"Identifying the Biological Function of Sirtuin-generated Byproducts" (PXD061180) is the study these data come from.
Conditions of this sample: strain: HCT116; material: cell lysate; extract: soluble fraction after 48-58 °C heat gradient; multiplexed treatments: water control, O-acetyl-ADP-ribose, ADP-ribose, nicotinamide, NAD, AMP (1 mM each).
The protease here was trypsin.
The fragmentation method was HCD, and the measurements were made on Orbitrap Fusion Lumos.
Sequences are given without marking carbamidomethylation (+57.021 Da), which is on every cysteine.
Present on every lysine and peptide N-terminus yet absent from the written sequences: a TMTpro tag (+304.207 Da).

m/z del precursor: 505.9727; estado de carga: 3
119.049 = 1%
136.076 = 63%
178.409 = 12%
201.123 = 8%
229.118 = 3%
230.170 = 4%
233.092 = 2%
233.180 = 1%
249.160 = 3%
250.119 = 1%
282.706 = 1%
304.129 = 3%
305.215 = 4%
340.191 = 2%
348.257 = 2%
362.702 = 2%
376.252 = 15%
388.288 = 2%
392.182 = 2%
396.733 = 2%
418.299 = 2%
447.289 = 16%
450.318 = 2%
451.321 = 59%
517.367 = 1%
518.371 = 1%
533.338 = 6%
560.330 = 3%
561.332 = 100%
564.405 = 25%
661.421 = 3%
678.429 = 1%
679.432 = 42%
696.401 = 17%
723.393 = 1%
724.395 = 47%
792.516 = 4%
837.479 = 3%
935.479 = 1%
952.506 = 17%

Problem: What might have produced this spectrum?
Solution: {"AANYLDIK": "99%"}

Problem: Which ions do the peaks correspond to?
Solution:
m/z 136.076: imm. Y
m/z 201.123: internal LD-CO
m/z 229.118: internal LD
m/z 282.706: y2(2+)
m/z 305.215: tag ion
m/z 348.257: a1
m/z 376.252: b1
m/z 392.182: internal YLD
m/z 447.289: b2
m/z 451.321: y1
m/z 533.338: a3
m/z 561.332: b3
m/z 564.405: y2
m/z 661.421: y3-H2O
m/z 679.432: y3
m/z 696.401: a4
m/z 724.395: b4
m/z 792.516: y4
m/z 837.479: b5
m/z 935.479: b6-NH3
m/z 952.506: b6

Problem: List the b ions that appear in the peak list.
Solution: b1, b2, b3, b4, b5 and b6.

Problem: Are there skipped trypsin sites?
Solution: No missed sites.

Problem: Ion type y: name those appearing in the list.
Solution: y1, y2, y3 and y4.

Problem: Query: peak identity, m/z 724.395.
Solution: The identity of the m/z 724.395 peak is b4: the first 4 residues (AANY), charge 1+.